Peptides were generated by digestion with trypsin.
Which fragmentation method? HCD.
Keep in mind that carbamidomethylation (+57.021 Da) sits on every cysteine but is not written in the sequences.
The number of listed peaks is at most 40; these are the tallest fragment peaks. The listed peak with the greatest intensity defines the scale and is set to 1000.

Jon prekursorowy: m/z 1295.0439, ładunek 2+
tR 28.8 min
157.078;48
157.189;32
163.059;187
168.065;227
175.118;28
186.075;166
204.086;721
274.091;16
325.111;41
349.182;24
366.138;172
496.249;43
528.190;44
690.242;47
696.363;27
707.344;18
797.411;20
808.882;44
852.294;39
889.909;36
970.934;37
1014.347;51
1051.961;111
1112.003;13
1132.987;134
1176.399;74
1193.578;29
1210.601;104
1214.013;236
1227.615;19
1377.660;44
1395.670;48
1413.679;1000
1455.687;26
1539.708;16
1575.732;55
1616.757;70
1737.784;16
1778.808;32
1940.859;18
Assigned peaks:
| m/z | ion |
|---|---|
| 175.12 | y1 |
| 349.18 | y3 |
| 496.25 | y4 |
| 797.41 | y7 |
| 168.07 | HexNAc-2H2O |
| 186.08 | HexNAc-H2O |
| 204.09 | HexNAc |
| 366.14 | HexHexNAc |
| 528.19 | Hex2HexNAc |
| 707.34 | Y1^2 |
| 808.88 | Y2^2 |
| 889.91 | Y3^2 |
| 970.93 | Y4^2 |
| 1051.96 | Y5^2 |
| 1210.60 | Y0 |
| 1413.68 | Y1 |
| 1616.76 | Y2 |
| 1778.81 | Y3 |
| 1940.86 | Y4 |
Call: GELN[+1378.4757]STLFSSR
Certainty: 0.90
Next best: none in contention
Modifications: an N-glycan of composition HexNAc2Hex6 on N4
Elemental formula: C103H169N17O59
Precursor error: -0.5 ppm
Backbone bonds with an ion: 4 of 10
Measured neutral mass: 2588.073 Da